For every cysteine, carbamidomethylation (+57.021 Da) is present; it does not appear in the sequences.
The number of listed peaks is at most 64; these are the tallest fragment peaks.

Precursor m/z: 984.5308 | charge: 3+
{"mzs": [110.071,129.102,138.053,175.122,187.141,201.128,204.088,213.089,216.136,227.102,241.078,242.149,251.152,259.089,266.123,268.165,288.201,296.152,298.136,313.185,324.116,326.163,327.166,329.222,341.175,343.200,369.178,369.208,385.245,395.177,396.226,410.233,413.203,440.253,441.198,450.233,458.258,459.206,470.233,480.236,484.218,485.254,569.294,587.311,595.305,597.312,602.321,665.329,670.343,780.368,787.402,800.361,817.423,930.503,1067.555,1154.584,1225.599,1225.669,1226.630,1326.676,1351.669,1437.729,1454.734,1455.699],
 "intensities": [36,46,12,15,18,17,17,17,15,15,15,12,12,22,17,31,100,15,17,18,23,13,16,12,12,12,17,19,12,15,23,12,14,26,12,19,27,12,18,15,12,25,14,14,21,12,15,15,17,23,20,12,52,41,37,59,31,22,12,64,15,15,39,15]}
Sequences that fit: {"LSKEETVLATIQALQTASHLSQQADLR": "probable"}
Elemental formula: C126H215N37O44
Monoisotopic mass: 2950.5724 Da
Precursor error: -0.6 ppm
Share of listed intensity explained: 48%
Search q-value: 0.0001
Protein: Dolichyl-diphosphooligosaccharide--protein glycosyltransferase subunit 2 (RPN2, A0A5F9CCA2)
Taxon: Oryctolagus cuniculus
Observed mass: 2950.571 Da
Residues whose order the peaks leave open: L1-K3, T6-L14, T16-A17, S21-Q22, Q23-D25
Peak assignments:
110.071  imm(H)
175.122  y1
216.136  internal SK
242.149  internal IQ
251.152  internal HL
288.201  y2
313.185  internal IQA
329.222  b3
343.200  internal TIQ
385.245  internal TVLA
440.253  b4-H2O
458.258  b4
459.206  internal EETV
569.294  b5-H2O
587.311  b5
602.321  y5
670.343  b6-H2O
817.423  y7
930.503  y8
1067.555  y9
1154.584  y10
1326.676  y12
1437.729  y13-NH3
1454.734  y13

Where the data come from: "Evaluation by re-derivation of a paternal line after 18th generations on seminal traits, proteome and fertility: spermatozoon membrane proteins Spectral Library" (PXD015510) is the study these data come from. Sampled organism(s): Oryctolagus cuniculus cuniculus. The study asks whether 18 generations of selection for daily growth in a paternal rabbit line changed seminal traits, seminal plasma and sperm proteome, and fertility, comparing two groups re-derived from vitrified embryos. This dataset is the spectral library for spermatozoon membrane proteins, built from a pool of all membrane samples. Recorded for this sample: strain: paternal line R; material: spermatozoa. Protein digestion was performed with trypsin. Analysis was carried out on TripleTOF 5600.